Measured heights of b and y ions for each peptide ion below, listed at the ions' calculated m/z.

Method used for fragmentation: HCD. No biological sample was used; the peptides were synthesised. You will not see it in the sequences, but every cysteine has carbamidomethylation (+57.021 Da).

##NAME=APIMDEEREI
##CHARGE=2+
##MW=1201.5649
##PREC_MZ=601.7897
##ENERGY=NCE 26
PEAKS
mz 132.1019 intensity 2 y1, mz 169.0972 intensity 26 b2, mz 282.1812 intensity 21 b3, mz 413.2217 intensity 9 b4, mz 417.2456 intensity 4 y3, mz 517.7448 intensity 3 y8^2+,
mz 528.2487 intensity 6 b5, mz 536.2424 intensity 6 b9^2+, mz 546.2882 intensity 8 y4, mz 566.2712 intensity 73 y9^2+, mz 675.3308 intensity 11 y5, mz 790.3577 intensity 46 y6,
mz 921.3982 intensity 100 y7, mz 1034.4823 intensity 47 y8, mz 1131.5350 intensity 4 y9

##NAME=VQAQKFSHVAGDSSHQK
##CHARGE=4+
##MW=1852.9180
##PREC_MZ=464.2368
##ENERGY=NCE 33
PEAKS
mz 147.1128 intensity 9 y1, mz 206.6188 intensity 6 y3^2+, mz 228.1343 intensity 46 b2, mz 250.1348 intensity 4 y4^2+, mz 275.1714 intensity 17 y2, mz 293.6508 intensity 16 y5^2+,
mz 299.1714 intensity 8 b3, mz 310.1543 intensity 1 y9^3+, mz 351.1643 intensity 1 y6^2+, mz 355.8406 intensity 4 y10^3+, mz 379.6750 intensity 8 y7^2+, mz 384.8513 intensity 2 y11^3+,
mz 412.2303 intensity 20 y3, mz 415.1936 intensity 20 y8^2+, mz 427.2299 intensity 1 b4, mz 463.7458 intensity 8 b8^2+, mz 464.7278 intensity 13 y9^2+, mz 476.5724 intensity 4 y13^3+,
mz 499.2623 intensity 16 y4, mz 533.2573 intensity 11 y10^2+, mz 542.9376 intensity 16 y15^3+, mz 576.7733 intensity 19 y11^2+, mz 586.2944 intensity 35 y5, mz 634.8228 intensity 7 b12^2+,
mz 650.3074 intensity 21 y12^2+, mz 714.3549 intensity 33 y13^2+, mz 758.3428 intensity 53 y7, mz 778.3842 intensity 2 y14^2+, mz 789.4254 intensity 1 b7, mz 813.9028 intensity 2 y15^2+,
mz 829.3799 intensity 100 y8, mz 928.4483 intensity 19 y9, mz 1065.5072 intensity 1 y10, mz 1152.5392 intensity 2 y11

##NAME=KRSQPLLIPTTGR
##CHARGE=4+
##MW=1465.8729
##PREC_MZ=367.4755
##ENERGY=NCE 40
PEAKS
mz 175.1190 intensity 93 y1, mz 186.6213 intensity 4 b3^2+, mz 232.1404 intensity 34 y2, mz 250.6506 intensity 4 b4^2+, mz 266.1479 intensity 24 y5^2+, mz 299.1770 intensity 49 b5^2+,
mz 333.1881 intensity 60 y3, mz 355.7190 intensity 80 b6^2+, mz 372.2354 intensity 10 b3, mz 412.2610 intensity 17 b7^2+, mz 434.2358 intensity 100 y4, mz 500.2939 intensity 58 b4,
mz 531.2885 intensity 91 y5, mz 597.3467 intensity 9 b5, mz 710.4308 intensity 43 b6, mz 823.5148 intensity 31 b7

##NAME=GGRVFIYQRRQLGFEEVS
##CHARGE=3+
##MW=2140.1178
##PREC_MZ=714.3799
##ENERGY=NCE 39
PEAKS
mz 106.0499 intensity 59 y1, mz 115.0502 intensity 36 b2, mz 205.1183 intensity 49 y2, mz 259.1477 intensity 7 b5^2+, mz 271.1513 intensity 100 b3, mz 315.6897 intensity 6 b6^2+,
mz 370.2197 intensity 17 b4, mz 397.2214 intensity 8 b7^2+, mz 517.2881 intensity 57 b5, mz 539.3013 intensity 21 b9^2+, mz 617.3518 intensity 36 b10^2+, mz 630.3722 intensity 75 b6,
mz 737.9232 intensity 7 b12^2+, mz 766.4338 intensity 18 b13^2+, mz 793.4355 intensity 31 b7, mz 812.9257 intensity 10 y13^2+, mz 839.9681 intensity 18 b14^2+, mz 886.4600 intensity 34 y14^2+,
mz 904.4894 intensity 38 b15^2+, mz 921.4941 intensity 20 b8, mz 935.9941 intensity 24 y15^2+, mz 969.0107 intensity 16 b16^2+, mz 1077.5952 intensity 7 b9

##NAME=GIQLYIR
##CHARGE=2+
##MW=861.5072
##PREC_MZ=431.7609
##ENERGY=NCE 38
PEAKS
mz 171.1128 intensity 35 b2, mz 175.1190 intensity 100 y1, mz 288.2030 intensity 17 y2, mz 451.2664 intensity 49 y3, mz 564.3504 intensity 43 y4, mz 692.4090 intensity 41 y5

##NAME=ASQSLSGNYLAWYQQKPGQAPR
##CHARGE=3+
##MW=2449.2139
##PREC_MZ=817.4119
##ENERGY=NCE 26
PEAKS
mz 159.0764 intensity 4 b2, mz 175.1190 intensity 3 y1, mz 272.1717 intensity 3 y2, mz 287.1350 intensity 5 b3, mz 343.2088 intensity 3 y3, mz 374.1670 intensity 10 b4,
mz 441.2512 intensity 3 y8^2+, mz 487.2511 intensity 3 b5, mz 574.2831 intensity 3 b6, mz 586.8122 intensity 5 y10^2+, mz 625.3416 intensity 25 y6, mz 679.8518 intensity 11 y11^2+,
mz 715.3704 intensity 8 y12^2+, mz 753.4366 intensity 4 y7, mz 771.9124 intensity 11 y13^2+, mz 853.4441 intensity 10 y14^2+, mz 881.4952 intensity 6 y8, mz 908.4108 intensity 2 b9,
mz 910.4656 intensity 9 y15^2+, mz 938.9763 intensity 35 y16^2+, mz 982.4923 intensity 100 y17^2+, mz 1009.5538 intensity 7 y9, mz 1039.0343 intensity 30 y18^2+, mz 1082.5503 intensity 56 y19^2+,
mz 1138.5583 intensity 3 b21^2+, mz 1146.5796 intensity 5 y20^2+, mz 1172.6171 intensity 6 y10, mz 1358.6964 intensity 6 y11, mz 1429.7335 intensity 4 y12, mz 1542.8176 intensity 3 y13

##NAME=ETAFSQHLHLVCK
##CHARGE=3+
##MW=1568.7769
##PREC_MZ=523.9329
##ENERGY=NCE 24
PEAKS
mz 147.1128 intensity 10 y1, mz 231.0975 intensity 11 b2, mz 307.1435 intensity 6 y2, mz 328.6811 intensity 4 y5^2+, mz 406.2119 intensity 5 y3, mz 453.7525 intensity 7 y7^2+,
mz 517.7819 intensity 15 y8^2+, mz 561.2979 intensity 100 y9^2+, mz 632.3276 intensity 8 b11^2+, mz 634.8320 intensity 47 y10^2+, mz 656.3549 intensity 11 y5, mz 670.3506 intensity 80 y11^2+,
mz 712.3430 intensity 7 b12^2+, mz 720.8745 intensity 12 y12^2+

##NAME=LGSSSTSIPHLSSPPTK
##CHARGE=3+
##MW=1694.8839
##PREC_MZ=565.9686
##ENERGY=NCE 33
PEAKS
mz 147.1128 intensity 7 y1, mz 171.1128 intensity 33 b2, mz 248.1605 intensity 2 y2, mz 258.1448 intensity 9 b3, mz 345.2133 intensity 5 y3, mz 433.7402 intensity 8 y8^2+,
mz 442.2660 intensity 32 y4, mz 482.2665 intensity 54 y9^2+, mz 484.2458 intensity 1 b10^2+, mz 529.2980 intensity 7 y5, mz 538.8086 intensity 4 y10^2+, mz 582.3246 intensity 8 y11^2+,
mz 616.3301 intensity 18 y6, mz 620.2886 intensity 2 b7, mz 632.8484 intensity 14 y12^2+, mz 676.3644 intensity 20 y13^2+, mz 719.8804 intensity 9 y14^2+, mz 729.4141 intensity 16 y7,
mz 763.3965 intensity 13 y15^2+, mz 791.9072 intensity 22 y16^2+, mz 866.4730 intensity 7 y8, mz 963.5258 intensity 100 y9, mz 967.4843 intensity 2 b10, mz 1076.6099 intensity 4 y10,
mz 1163.6418 intensity 7 y11, mz 1264.6896 intensity 2 y12

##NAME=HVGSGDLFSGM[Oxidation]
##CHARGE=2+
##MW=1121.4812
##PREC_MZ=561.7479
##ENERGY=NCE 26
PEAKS
mz 166.0532 intensity 100 y1, mz 223.0747 intensity 73 y2, mz 237.1346 intensity 9 b2, mz 310.1067 intensity 72 y3, mz 333.6639 intensity 1 b7^2+, mz 407.1981 intensity 3 b8^2+,
mz 438.2096 intensity 2 b5, mz 450.7141 intensity 2 b9^2+, mz 457.1751 intensity 19 y4, mz 553.2365 intensity 24 b6, mz 570.2592 intensity 3 y5, mz 666.3206 intensity 46 b7,
mz 813.3890 intensity 87 b8, mz 900.4210 intensity 50 b9, mz 957.4424 intensity 40 b10